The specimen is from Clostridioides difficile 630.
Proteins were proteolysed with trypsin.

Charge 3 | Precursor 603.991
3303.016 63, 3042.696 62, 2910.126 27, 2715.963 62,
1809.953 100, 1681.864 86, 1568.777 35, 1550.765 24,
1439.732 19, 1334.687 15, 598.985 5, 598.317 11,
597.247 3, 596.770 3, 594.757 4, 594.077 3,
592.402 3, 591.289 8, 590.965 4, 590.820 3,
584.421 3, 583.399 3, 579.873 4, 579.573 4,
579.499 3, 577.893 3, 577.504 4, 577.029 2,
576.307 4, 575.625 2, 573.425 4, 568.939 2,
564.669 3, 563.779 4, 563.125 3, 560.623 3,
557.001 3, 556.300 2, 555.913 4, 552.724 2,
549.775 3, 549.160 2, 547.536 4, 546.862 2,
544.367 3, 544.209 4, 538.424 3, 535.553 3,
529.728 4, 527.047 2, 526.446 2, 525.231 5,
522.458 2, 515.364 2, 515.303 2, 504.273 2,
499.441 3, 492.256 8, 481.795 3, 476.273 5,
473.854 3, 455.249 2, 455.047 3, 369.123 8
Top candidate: KLEVLEDTYKDLSEK
How sure: probable, 95%
Formula: C80H132N18O29; Calculated monoisotopic mass: 1808.9408 Da; Explained intensity: 45%; Bonds covered: 6 of 14; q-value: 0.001; Source protein: Peptide chain release factor 1 (prfA, Q180Y2); Taxon: Clostridioides difficile; Stretches of unproven order: V4-E6, T8-D11, L12-K15
Peak identities: 476.273 [y(4)], 492.256 [y(8)++], 549.775 [y(9)++], 598.317 [precursor-NH3+++], 1334.687 [b(11)], 1439.732 [y(12)], 1550.765 [y(13)-H2O], 1568.777 [y(13)], 1681.864 [y(14)], 1809.953 [precursor]